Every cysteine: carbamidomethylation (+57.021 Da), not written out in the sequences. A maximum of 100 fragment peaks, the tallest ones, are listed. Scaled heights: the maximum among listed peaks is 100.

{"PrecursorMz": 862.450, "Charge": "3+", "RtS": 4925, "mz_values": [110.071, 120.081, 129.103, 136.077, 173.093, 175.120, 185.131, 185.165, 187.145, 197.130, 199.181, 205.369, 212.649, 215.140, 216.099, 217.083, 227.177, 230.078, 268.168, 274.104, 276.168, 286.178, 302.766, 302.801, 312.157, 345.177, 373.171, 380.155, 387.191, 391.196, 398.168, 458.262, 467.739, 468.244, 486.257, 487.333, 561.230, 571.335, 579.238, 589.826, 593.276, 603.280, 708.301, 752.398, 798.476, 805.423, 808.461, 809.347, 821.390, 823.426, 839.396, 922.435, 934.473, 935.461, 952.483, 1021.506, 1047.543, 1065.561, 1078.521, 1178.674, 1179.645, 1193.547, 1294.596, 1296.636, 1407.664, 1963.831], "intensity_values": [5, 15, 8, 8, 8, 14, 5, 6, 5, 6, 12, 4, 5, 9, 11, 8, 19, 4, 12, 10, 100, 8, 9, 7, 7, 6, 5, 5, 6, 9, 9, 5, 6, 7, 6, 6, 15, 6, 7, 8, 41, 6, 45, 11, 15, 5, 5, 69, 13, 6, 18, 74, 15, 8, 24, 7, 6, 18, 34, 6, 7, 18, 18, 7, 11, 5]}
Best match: EASQYFILLILTDGVITDMADTR
Confidence: high
Modified residues: none
Monoisotopic mass: 2584.3095 Da
Bond coverage: 16 of 22
Precursor neutral mass: 2584.328 Da
Peak labels: Imm-F (120.081); Imm-Y (136.077); a2 (173.093); y1 (175.120); internal LT-CO (187.145); internal LT-H2O (197.130); internal IL-CO (199.181); internal LT (215.140); internal SQ (216.099); internal TD (217.083); internal IL (227.177); internal TDG (274.104); y2 (276.168); internal TDGV (373.171); internal LTDG (387.191); y3 (391.196); b4-H2O (398.168); internal FILL (487.333); b5-H2O (561.230); b5 (579.238); y5 (593.276); y6 (708.301); y7 (809.347); b7-H2O (821.390); b7 (839.396); y8 (922.435); b8-H2O (934.473); b8-NH3 (935.461); b8 (952.483); y9 (1021.506); b9-H2O (1047.543); b9 (1065.561); y10 (1078.521); y11 (1193.547); y12 (1294.596); y13 (1407.664)

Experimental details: The study covers Mus musculus and Rattus norvegicus. Proteins were cut into peptides with trypsin. The spectra were recorded with HCD fragmentation.